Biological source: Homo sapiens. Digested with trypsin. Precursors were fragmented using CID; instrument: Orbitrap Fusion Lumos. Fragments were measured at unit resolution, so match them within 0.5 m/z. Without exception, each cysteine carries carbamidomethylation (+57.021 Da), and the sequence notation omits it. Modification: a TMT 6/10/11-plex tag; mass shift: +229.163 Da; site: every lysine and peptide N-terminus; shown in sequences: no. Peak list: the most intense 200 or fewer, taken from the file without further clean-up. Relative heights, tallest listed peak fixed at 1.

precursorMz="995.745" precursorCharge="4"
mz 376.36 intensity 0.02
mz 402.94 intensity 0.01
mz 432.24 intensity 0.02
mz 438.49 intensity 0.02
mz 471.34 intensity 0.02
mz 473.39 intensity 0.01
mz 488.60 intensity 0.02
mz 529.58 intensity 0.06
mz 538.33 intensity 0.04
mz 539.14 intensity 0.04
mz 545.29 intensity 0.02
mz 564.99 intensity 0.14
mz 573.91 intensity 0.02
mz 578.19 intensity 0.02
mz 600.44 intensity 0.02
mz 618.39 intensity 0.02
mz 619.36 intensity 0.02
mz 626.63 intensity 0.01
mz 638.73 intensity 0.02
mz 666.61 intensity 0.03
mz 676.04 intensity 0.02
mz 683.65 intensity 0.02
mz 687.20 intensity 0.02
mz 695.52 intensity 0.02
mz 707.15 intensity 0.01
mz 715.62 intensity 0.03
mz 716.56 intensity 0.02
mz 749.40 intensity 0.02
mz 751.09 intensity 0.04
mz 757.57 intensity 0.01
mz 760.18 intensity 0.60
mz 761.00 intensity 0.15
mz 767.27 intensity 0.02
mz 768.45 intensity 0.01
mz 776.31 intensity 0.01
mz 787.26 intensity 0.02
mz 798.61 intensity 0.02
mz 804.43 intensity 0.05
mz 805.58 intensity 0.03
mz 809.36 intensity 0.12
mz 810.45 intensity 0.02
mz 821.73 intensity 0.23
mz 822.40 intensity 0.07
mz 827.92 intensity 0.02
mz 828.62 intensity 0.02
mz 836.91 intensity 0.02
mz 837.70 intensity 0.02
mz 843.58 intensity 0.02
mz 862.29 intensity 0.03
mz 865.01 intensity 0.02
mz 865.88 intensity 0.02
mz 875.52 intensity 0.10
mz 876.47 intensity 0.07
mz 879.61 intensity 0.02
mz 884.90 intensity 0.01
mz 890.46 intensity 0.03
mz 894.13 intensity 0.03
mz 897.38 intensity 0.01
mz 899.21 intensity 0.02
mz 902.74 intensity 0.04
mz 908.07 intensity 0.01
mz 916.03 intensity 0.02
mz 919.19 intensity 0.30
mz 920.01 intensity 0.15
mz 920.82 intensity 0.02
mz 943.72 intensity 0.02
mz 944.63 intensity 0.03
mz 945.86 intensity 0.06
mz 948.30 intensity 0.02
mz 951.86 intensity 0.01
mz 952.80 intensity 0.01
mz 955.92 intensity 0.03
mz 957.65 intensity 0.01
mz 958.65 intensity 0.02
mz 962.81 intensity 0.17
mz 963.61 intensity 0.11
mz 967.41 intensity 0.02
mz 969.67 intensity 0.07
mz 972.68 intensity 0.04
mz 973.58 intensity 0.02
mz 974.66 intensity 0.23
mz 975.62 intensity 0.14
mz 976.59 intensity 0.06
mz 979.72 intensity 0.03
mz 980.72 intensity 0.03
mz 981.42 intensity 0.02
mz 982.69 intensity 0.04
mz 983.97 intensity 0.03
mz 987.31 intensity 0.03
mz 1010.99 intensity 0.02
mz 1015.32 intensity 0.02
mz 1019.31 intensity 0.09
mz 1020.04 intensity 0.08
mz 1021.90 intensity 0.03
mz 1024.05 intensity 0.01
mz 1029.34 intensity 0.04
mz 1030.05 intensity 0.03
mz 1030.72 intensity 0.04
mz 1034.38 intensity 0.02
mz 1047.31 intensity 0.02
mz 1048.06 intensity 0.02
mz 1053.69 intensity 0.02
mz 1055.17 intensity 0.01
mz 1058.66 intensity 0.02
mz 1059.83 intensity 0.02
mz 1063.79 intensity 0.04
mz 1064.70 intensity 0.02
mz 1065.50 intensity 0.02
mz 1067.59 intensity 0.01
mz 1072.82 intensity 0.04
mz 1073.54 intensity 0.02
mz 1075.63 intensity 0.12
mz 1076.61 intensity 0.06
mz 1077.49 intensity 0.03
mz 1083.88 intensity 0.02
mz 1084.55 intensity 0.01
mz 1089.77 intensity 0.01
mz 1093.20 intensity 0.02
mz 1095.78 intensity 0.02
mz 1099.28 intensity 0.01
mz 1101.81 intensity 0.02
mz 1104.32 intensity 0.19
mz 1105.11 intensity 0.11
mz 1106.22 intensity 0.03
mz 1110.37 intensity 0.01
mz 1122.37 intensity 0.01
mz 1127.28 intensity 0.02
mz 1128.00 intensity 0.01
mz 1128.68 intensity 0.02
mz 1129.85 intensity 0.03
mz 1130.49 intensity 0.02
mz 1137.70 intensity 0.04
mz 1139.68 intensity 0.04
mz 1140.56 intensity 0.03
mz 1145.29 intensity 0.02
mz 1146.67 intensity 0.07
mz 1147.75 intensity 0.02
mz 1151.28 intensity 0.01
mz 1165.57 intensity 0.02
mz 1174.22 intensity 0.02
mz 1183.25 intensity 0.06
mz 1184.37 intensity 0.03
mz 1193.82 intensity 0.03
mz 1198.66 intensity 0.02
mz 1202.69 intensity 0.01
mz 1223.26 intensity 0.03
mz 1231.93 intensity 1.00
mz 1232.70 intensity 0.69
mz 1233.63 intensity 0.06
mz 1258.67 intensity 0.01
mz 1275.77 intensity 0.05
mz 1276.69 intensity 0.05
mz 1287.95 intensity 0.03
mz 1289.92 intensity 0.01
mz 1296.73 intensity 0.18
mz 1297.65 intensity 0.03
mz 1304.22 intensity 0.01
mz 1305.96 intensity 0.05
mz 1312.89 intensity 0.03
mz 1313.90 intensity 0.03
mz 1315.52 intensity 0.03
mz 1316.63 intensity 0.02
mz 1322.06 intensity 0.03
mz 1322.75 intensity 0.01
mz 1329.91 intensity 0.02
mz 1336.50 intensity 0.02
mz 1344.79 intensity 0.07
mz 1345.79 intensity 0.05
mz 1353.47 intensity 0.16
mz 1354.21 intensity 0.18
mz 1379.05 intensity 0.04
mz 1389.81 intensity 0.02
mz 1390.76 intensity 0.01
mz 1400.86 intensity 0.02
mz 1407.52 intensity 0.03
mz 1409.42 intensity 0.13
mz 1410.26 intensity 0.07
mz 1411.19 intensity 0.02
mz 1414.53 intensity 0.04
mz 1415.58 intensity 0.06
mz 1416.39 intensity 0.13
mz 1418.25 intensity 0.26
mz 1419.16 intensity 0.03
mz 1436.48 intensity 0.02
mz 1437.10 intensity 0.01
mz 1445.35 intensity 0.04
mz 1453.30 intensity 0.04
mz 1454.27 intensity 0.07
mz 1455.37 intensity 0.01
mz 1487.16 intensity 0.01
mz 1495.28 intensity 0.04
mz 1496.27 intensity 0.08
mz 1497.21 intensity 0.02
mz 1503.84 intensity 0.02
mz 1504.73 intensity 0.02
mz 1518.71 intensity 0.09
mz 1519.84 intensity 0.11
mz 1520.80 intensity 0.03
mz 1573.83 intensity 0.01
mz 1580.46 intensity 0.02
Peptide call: LQFWAVTAENEPSAGLLSGYPFQCLGFTPEHQR [firm]
Modified residues: only the fixed ones
Chemical formula: C179[13C]4H268N45[15N]O52S
Calculated mass: 3978.9566 Da
Share of listed intensity explained: 39%
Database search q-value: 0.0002
Protein: Lysosomal acid glucosylceramidase (GBA1, P04062)
Species: Homo sapiens
Neutral mass: 3978.951 Da
Order taken from the database: L1-F3, T7-A8, P12-A14, G15-L16, G19-Y20, F22-R33
Peak annotations:
* 618.39 = b3
* 760.18 = y20+++ or b11++
* 804.43 = b4
* 805.58 = b4 isotope
* 809.36 = y13++
* 821.73 = y22+++
* 875.52 = b5
* 876.47 = b5 isotope
* 919.19 = y15++
* 962.81 = y16++
* 974.66 = b6
* 975.62 = b6 isotope
* 1019.31 = y17++
* 1020.04 = b17-H2O++
* 1075.63 = b7 or y18++
* 1104.32 = y19++
* 1146.67 = b8
* 1147.75 = b8 isotope
* 1231.93 = y22++
* 1275.77 = b9
* 1353.47 = y24++
* 1389.81 = b10
* 1390.76 = b10 isotope
* 1518.71 = b11
* 1519.84 = y12
* 1520.80 = y12 isotope